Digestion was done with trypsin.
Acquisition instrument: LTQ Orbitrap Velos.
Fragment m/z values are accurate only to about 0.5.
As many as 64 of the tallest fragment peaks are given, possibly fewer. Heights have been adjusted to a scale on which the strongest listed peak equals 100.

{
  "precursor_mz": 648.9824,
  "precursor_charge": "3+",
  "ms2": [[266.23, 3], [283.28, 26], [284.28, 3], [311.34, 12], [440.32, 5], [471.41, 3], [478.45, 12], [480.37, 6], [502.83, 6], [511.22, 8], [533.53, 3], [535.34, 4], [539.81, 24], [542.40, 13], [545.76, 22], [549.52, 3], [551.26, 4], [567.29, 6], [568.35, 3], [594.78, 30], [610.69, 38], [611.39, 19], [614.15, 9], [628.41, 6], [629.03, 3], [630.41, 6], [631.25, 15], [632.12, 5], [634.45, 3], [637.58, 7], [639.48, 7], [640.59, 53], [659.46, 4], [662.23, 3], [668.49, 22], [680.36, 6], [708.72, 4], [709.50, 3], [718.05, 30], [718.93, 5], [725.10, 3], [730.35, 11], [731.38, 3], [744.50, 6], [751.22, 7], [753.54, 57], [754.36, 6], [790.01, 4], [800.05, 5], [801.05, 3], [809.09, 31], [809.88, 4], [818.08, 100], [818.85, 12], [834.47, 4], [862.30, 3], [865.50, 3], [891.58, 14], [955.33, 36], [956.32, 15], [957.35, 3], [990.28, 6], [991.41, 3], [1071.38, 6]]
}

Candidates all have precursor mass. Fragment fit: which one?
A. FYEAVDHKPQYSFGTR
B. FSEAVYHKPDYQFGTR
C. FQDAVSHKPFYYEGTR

A, i.e. FYEAVDHKPQYSFGTR. b and y ions matched in the spectrum: 18 for A, 2 for B and 0 for C.

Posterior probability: 99%
Fragment ions:
818.08,y14(2+)
753.54,y13(2+)
610.69,y10(2+)
955.33,y8
809.09,y14-H2O(2+)
718.05,y12(2+)
283.28,a2
539.81,y14-H2O(3+)
668.49,y11(2+)
545.76,y14(3+)
956.32,y8 iso1
542.40,y9(2+)
311.34,b2
478.45,y8(2+)
730.35,y6
511.22,b4
567.29,y5
480.37,y4
440.32,b3
862.30,b7
731.38,y6 iso1
568.35,y5 iso1